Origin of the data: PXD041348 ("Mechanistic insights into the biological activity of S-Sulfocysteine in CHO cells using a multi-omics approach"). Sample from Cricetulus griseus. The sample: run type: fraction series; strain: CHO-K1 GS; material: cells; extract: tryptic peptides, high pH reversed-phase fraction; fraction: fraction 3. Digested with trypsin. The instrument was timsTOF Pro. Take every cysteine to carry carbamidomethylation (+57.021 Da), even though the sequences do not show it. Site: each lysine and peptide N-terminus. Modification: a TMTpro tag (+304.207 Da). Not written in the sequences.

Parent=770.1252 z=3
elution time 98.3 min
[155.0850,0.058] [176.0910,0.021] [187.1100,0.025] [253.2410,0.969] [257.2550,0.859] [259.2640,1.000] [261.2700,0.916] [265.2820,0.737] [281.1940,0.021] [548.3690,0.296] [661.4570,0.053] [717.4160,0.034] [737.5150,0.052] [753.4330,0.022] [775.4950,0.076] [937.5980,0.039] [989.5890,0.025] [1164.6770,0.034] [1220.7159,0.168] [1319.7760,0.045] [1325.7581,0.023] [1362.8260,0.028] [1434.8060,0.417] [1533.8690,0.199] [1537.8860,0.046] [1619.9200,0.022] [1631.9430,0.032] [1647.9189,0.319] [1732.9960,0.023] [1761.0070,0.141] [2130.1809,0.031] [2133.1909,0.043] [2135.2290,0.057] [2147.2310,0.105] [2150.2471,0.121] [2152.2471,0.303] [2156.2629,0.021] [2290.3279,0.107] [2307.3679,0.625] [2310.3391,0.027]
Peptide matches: {"KAEGPEVDVNLPK": "confident"}
Matched intensity: 23%
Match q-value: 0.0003
Observed mass: 2307.354 Da
Order not fixed by the main ion series: A2-E3, G4-E6, P12-K13
Ion assignments: 1434.8060 b8, 1647.9189 b10, 548.3690 y2, 1533.8690 b9, 1220.7159 b6, 1761.0070 b11, 775.4950 y4, 661.4570 y3, 737.5150 b1, 1319.7760 b7, 937.5980 b3, 989.5890 y6, 1732.9960 a11, 1619.9200 a10